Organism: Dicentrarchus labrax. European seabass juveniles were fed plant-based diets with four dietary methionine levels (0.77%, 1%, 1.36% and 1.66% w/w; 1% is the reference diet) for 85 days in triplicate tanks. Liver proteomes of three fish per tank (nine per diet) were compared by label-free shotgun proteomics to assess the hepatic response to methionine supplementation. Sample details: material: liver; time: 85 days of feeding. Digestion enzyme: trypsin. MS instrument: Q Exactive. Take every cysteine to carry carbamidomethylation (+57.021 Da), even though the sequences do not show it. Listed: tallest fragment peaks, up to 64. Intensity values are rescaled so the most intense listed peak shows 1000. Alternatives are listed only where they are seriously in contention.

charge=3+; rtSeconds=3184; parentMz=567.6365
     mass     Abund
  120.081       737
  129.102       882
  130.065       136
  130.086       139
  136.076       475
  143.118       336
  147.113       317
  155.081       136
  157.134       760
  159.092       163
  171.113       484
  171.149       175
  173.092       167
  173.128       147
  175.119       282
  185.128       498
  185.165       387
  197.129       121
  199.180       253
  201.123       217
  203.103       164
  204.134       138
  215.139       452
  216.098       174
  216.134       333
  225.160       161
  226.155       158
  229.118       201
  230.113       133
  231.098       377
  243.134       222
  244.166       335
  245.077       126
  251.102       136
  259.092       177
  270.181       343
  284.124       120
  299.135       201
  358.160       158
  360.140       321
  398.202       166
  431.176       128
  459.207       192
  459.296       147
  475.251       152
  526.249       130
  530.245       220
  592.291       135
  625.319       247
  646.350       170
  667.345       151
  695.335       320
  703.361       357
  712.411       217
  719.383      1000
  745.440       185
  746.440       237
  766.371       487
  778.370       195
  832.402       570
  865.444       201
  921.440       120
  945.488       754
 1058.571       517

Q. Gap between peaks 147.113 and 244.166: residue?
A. A gap of 97.053 fits proline (P), residue mass 97.053.

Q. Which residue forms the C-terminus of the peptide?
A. Lysine, written K.

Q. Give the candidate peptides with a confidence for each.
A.
1) IATEEVILEDESKPK (high)

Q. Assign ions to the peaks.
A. 147.11 = y1 +K, 244.17 = y2 +P, 459.30 = y4 +SK, 703.36 = y6 +DE, 832.40 = y7 +E, 945.49 = y8 +L, 1058.57 = y9 +I, 185.13 = b2 +IA, 129.10 = y1-H2O, 130.09 = y1-NH3, 226.16 = y2-H2O, 526.25 = b5-H2O, 625.32 = b6-H2O, 157.13 = a2, 358.16 = int EEV, 360.14 = int TEE, 431.18 = int ATEE, 459.21 = int TEEV

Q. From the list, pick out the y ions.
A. y1, y2, y4, y6, y7, y8 and y9.